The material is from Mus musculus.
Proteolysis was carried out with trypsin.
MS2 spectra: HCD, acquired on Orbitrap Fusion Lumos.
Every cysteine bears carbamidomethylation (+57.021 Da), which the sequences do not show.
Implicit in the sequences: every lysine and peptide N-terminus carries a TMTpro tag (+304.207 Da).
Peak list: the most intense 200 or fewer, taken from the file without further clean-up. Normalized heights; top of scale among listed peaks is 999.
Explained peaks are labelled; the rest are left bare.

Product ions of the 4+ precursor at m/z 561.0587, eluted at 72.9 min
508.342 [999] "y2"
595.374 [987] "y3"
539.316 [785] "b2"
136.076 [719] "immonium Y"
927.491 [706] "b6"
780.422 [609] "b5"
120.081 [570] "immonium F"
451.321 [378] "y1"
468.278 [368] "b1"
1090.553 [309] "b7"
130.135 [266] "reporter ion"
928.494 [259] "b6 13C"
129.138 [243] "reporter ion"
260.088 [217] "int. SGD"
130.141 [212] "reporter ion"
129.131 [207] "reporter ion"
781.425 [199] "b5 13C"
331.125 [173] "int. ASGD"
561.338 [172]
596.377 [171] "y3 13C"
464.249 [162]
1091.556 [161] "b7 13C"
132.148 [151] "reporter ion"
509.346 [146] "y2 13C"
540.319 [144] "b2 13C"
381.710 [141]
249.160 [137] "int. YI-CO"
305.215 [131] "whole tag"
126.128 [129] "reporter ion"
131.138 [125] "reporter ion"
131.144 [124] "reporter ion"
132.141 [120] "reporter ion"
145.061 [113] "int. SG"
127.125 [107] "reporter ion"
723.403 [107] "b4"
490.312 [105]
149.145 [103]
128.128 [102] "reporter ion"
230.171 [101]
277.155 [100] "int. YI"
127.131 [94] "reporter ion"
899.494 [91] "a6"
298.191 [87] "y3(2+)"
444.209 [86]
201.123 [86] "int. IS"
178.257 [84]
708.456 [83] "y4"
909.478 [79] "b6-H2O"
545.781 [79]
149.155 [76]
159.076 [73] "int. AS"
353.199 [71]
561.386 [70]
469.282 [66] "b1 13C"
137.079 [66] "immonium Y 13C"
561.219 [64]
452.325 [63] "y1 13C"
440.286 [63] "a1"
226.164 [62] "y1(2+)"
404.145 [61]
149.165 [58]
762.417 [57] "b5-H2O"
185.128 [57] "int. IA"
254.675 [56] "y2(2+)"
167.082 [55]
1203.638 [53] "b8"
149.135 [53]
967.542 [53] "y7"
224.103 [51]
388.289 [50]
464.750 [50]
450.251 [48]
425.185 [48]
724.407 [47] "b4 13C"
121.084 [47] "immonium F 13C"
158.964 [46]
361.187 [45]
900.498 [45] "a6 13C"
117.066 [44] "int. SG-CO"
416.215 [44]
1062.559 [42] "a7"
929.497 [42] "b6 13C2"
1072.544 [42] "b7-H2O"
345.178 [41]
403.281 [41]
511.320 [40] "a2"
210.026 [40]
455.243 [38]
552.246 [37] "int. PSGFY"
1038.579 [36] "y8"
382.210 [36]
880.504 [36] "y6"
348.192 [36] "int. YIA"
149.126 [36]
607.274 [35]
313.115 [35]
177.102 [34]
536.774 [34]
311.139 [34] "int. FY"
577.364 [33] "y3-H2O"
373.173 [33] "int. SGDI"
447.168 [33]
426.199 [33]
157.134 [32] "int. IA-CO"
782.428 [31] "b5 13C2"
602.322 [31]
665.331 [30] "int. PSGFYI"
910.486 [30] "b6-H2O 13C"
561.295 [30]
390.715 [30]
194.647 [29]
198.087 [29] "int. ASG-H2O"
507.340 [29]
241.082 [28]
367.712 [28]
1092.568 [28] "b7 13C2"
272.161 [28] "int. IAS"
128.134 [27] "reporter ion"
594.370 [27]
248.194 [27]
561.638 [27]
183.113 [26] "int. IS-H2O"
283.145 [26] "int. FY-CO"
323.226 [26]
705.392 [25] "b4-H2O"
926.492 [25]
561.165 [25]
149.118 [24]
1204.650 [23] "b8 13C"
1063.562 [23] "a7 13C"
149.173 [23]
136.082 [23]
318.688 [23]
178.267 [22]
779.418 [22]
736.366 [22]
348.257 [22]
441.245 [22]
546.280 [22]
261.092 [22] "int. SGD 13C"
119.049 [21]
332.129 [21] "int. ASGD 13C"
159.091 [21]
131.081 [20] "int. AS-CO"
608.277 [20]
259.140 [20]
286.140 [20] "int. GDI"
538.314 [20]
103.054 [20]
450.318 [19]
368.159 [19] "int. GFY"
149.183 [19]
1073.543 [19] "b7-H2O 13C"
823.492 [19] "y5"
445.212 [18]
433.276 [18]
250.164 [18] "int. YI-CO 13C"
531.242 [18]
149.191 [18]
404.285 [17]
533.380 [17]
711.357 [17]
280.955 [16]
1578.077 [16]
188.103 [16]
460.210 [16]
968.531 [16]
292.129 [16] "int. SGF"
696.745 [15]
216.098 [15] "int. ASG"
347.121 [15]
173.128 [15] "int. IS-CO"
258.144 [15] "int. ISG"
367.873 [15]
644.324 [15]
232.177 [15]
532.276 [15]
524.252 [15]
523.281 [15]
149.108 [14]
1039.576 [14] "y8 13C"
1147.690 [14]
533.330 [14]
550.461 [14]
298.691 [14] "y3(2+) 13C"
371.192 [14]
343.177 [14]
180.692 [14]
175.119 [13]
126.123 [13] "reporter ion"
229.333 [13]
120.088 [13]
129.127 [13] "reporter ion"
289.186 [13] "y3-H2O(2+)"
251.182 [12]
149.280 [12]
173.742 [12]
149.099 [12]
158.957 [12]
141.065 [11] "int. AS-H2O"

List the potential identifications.
YAPSGFYIASGDISGK
Posterior probability: 99%
Other candidates: none close

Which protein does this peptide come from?
WD repeat-containing protein 1 (Wdr1, O88342), residues 66 to 81.

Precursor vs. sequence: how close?
The deviation from the calculated m/z of 561.0566 is +3.7 ppm.